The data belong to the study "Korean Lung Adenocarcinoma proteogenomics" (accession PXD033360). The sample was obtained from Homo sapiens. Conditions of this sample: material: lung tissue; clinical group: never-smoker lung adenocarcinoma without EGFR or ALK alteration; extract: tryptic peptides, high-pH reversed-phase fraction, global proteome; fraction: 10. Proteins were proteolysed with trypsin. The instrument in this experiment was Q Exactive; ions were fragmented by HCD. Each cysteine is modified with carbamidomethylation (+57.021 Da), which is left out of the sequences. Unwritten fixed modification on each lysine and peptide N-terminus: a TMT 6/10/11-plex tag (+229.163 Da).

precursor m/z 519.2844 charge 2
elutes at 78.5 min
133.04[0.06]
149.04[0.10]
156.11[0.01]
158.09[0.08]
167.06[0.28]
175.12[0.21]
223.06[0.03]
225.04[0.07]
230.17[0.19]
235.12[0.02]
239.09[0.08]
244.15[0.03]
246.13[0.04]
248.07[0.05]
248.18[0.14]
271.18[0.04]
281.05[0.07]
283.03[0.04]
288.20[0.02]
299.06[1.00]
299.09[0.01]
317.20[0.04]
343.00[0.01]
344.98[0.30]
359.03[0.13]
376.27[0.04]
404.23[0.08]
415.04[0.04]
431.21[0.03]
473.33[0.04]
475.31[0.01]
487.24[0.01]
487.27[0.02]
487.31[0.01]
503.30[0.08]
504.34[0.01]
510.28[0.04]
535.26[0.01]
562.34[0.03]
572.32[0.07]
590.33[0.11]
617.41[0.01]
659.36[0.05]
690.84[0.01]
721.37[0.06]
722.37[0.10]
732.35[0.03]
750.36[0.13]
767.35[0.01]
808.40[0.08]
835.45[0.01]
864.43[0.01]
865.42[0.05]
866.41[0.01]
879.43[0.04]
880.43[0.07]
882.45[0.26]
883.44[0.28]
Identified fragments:
175.12: y1 +R
288.20: y2 +I
535.26: y4 +SC
721.37: y6 +SV
317.20: b1 +S
404.23: b2 +S
503.30: b3 +V
590.33: b4 +S
750.36: b5 +C
158.09: y1-NH3
271.18: y2-NH3
431.21: y3-NH3
572.32: b4-H2O
732.35: b5-H2O
475.31: a3
562.34: a4
722.37: a5
510.28: precursor-H2O^2
133.04: C(cam) immonium
230.17: whole tag
Matches:
- SSVSCIR | near certain, 99%
Chemical formula: C39[13C]4H77N12[15N]O14S; Monoisotopic mass: 1036.5538 Da; Mass error: +0.4 ppm; Bond coverage: 6 of 6; From protein: Cilia- and flagella-associated protein 52 (CFAP52, Q8N1V2); Protein's organism: Homo sapiens; Measured neutral mass: 1036.554 Da; Stretches of unproven order: none